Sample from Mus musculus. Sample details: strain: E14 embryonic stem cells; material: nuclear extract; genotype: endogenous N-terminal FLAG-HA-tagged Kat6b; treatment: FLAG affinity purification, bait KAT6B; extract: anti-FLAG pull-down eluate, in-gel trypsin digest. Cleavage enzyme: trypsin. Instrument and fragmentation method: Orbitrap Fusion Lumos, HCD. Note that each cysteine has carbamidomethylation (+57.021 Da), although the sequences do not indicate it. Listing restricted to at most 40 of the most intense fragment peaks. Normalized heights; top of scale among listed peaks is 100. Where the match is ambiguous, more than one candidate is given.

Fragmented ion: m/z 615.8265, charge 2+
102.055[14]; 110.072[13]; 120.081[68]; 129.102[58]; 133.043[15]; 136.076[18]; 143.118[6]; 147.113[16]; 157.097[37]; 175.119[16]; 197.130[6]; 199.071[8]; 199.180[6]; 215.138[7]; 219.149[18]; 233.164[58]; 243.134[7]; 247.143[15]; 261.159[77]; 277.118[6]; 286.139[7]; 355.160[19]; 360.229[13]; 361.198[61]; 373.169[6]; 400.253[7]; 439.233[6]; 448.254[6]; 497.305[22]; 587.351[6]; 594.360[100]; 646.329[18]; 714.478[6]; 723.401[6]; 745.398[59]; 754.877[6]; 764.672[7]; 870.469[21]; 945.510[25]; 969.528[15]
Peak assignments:
- 175.119: y1
- 361.198: y2
- 646.329: y5
- 745.398: y6
- 945.510: y8
- 157.097: b2
- 286.139: b3
- 373.169: b4
- 355.160: b4-H2O
- 129.102: a2
- 102.055: imm(E)
Candidate sequences:
1. GVESIVAVDWR, very strong
Formula: C55H87N15O17 | Explained intensity: 36% | Bonds covered: 7 of 10 | Source protein: Eukaryotic translation initiation factor 2D (Eif2d, Q61211) | Protein's organism: Mus musculus | Order not fixed by the main ion series: G1-V2, A7-D9
Probably co-isolated: IFVFEPPPGVK, 2+, precursor 615.35. Ions: y1 147.113, b2 261.159, b3 360.229, y4 400.253, y5 497.305, y6 594.360, y7 723.401, y8 870.469